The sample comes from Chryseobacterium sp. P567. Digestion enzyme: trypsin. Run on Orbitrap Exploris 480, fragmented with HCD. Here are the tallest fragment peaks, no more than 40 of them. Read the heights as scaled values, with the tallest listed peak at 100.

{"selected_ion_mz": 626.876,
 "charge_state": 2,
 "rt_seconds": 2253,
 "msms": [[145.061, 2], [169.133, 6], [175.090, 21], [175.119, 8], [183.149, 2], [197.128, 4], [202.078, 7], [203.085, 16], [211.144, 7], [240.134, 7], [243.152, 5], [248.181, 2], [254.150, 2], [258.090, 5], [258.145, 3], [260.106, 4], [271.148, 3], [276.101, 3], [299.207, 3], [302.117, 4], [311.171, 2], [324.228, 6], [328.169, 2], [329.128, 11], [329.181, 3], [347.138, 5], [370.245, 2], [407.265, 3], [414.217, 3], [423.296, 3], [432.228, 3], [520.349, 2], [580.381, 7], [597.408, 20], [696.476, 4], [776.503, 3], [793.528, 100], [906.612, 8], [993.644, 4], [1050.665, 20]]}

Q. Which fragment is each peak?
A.
y1 +R: 175.119
y5: 597.408
y6 +V: 696.476
y7 +P: 793.528
y8 +L: 906.612
y9 +S: 993.644
y10 +G: 1050.665
b2 +AM: 203.085
b3 +G: 260.106
b4 +S: 347.138
y3-17: 370.245
y5-17: 580.381
y7-17: 776.503
b4-18: 329.128
a2: 175.090
internal-GS: 145.061
internal-PV-28: 169.133
internal-LP-28: 183.149
internal-PV: 197.128
internal-LP: 211.144
internal-GSL-18: 240.134
internal-MGS-18: 258.090
internal-GSL: 258.145
internal-MGS: 276.101
internal-PLI: 324.228
internal-LPVP: 407.265
internal-VPLI: 423.296
internal-PVPLI: 520.349

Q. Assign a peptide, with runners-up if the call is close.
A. AMGSLPVPLIVR (very strong, 99%)

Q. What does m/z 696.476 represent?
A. m/z 696.476: y6, the last 6 residues (VPLIVR), charge 1+.

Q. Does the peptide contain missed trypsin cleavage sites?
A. No site was missed.

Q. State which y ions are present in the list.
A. y1, y5, y6, y7, y8, y9 and y10.